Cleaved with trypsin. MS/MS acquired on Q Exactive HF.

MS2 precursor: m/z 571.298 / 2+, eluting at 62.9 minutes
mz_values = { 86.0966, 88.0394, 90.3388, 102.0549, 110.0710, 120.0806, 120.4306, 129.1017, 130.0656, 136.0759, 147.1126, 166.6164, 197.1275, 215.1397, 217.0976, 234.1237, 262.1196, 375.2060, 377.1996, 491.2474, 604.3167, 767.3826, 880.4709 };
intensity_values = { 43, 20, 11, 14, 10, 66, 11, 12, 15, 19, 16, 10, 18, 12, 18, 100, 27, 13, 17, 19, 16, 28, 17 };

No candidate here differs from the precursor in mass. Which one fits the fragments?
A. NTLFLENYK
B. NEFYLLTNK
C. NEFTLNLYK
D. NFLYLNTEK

The answer is D. How many b and y ions does each candidate match? 1 for A, 1 for B, 1 for C and 7 for D.

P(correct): 99%
Matched peaks: 147.1126 (y1); 377.1996 (y3); 491.2474 (y4); 767.3826 (y6); 880.4709 (y7); 262.1196 (b2); 375.2060 (b3); 129.1017 (y1-H2O); 234.1237 (a2); 86.0966 (immonium L/I); 102.0549 (immonium E); 120.0806 (immonium F); 136.0759 (immonium Y)